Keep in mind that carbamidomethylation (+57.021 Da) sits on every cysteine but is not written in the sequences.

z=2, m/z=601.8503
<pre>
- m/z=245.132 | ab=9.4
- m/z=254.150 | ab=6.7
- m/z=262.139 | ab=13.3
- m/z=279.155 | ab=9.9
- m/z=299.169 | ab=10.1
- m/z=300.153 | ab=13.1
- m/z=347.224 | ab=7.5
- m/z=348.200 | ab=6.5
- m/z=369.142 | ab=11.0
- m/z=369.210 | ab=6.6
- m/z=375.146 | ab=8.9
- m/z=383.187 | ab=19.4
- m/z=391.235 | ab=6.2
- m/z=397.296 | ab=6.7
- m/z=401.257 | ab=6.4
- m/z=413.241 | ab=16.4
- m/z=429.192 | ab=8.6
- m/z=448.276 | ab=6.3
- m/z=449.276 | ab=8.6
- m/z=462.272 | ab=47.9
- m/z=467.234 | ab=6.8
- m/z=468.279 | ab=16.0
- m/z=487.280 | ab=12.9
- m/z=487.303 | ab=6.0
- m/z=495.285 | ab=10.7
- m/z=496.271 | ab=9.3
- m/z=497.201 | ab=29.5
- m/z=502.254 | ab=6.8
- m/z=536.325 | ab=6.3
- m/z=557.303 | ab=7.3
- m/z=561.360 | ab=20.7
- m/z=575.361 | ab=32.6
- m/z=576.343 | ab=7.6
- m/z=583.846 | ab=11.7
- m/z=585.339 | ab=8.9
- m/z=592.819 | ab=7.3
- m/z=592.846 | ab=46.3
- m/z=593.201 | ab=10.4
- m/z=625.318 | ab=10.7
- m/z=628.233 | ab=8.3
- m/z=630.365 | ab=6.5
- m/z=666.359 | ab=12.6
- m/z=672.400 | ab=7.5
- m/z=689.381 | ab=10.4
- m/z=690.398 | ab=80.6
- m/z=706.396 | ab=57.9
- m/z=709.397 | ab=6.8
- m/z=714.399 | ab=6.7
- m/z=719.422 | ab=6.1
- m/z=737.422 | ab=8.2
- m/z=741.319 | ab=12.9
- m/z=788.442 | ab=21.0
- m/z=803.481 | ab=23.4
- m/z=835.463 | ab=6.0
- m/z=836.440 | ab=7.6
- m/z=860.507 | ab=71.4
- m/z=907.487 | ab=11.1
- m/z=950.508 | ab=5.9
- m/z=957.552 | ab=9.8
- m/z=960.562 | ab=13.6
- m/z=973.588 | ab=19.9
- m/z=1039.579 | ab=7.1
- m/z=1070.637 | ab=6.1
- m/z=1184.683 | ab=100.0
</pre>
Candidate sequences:
1. QTIGIEITSIK [0.99]
Chemical formula: C53H95N13O18
Theoretical neutral mass: 1201.6918 Da
Precursor error: -4.8 ppm
Bond coverage: 7 of 10
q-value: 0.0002
Ions assigned:
<pre>
- m/z=245.132 | ab=9.4 | ion=unknown
- m/z=254.150 | ab=6.7 | ion=unknown
- m/z=262.139 | ab=13.3 | ion=unknown
- m/z=279.155 | ab=9.9 | ion=unknown
- m/z=299.169 | ab=10.1 | ion=unknown
- m/z=300.153 | ab=13.1 | ion=internal GIE
- m/z=347.224 | ab=7.5 | ion=y3
- m/z=348.200 | ab=6.5 | ion=unknown
- m/z=369.142 | ab=11.0 | ion=unknown
- m/z=369.210 | ab=6.6 | ion=unknown
- m/z=375.146 | ab=8.9 | ion=unknown
- m/z=383.187 | ab=19.4 | ion=b4-NH3
- m/z=391.235 | ab=6.2 | ion=unknown
- m/z=397.296 | ab=6.7 | ion=unknown
- m/z=401.257 | ab=6.4 | ion=unknown
- m/z=413.241 | ab=16.4 | ion=internal IGIE
- m/z=429.192 | ab=8.6 | ion=unknown
- m/z=448.276 | ab=6.3 | ion=y4
- m/z=449.276 | ab=8.6 | ion=unknown
- m/z=462.272 | ab=47.9 | ion=unknown
- m/z=467.234 | ab=6.8 | ion=unknown
- m/z=468.279 | ab=16.0 | ion=unknown
- m/z=487.280 | ab=12.9 | ion=unknown
- m/z=487.303 | ab=6.0 | ion=y9++
- m/z=495.285 | ab=10.7 | ion=b5-H2O
- m/z=496.271 | ab=9.3 | ion=b5-NH3
- m/z=497.201 | ab=29.5 | ion=unknown
- m/z=502.254 | ab=6.8 | ion=unknown
- m/z=536.325 | ab=6.3 | ion=unknown
- m/z=557.303 | ab=7.3 | ion=unknown
- m/z=561.360 | ab=20.7 | ion=y5
- m/z=575.361 | ab=32.6 | ion=unknown
- m/z=576.343 | ab=7.6 | ion=unknown
- m/z=583.846 | ab=11.7 | ion=unknown
- m/z=585.339 | ab=8.9 | ion=unknown
- m/z=592.819 | ab=7.3 | ion=unknown
- m/z=592.846 | ab=46.3 | ion=parent-H2O++
- m/z=593.201 | ab=10.4 | ion=unknown
- m/z=625.318 | ab=10.7 | ion=b6-NH3
- m/z=628.233 | ab=8.3 | ion=unknown
- m/z=630.365 | ab=6.5 | ion=unknown
- m/z=666.359 | ab=12.6 | ion=unknown
- m/z=672.400 | ab=7.5 | ion=y6-H2O
- m/z=689.381 | ab=10.4 | ion=unknown
- m/z=690.398 | ab=80.6 | ion=y6
- m/z=706.396 | ab=57.9 | ion=unknown
- m/z=709.397 | ab=6.8 | ion=unknown
- m/z=714.399 | ab=6.7 | ion=unknown
- m/z=719.422 | ab=6.1 | ion=unknown
- m/z=737.422 | ab=8.2 | ion=b7-H2O
- m/z=741.319 | ab=12.9 | ion=unknown
- m/z=788.442 | ab=21.0 | ion=unknown
- m/z=803.481 | ab=23.4 | ion=y7
- m/z=835.463 | ab=6.0 | ion=unknown
- m/z=836.440 | ab=7.6 | ion=unknown
- m/z=860.507 | ab=71.4 | ion=y8
- m/z=907.487 | ab=11.1 | ion=unknown
- m/z=950.508 | ab=5.9 | ion=unknown
- m/z=957.552 | ab=9.8 | ion=unknown
- m/z=960.562 | ab=13.6 | ion=unknown
- m/z=973.588 | ab=19.9 | ion=y9
- m/z=1039.579 | ab=7.1 | ion=b10-NH3
- m/z=1070.637 | ab=6.1 | ion=unknown
- m/z=1184.683 | ab=100.0 | ion=unknown
</pre>

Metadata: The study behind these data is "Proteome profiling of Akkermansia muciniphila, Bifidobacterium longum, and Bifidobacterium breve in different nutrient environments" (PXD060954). The material is from Akkermansia muciniphila ATCC BAA-835. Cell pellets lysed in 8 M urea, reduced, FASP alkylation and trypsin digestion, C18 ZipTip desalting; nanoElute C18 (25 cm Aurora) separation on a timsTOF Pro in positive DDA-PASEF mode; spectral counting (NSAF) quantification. Sample conditions: strain: ATCC BAA-835; treatment: monoculture; medium: BHI base medium; material: cell pellet; time: 24 h. For digestion, trypsin was used. Spectra from timsTOF Pro.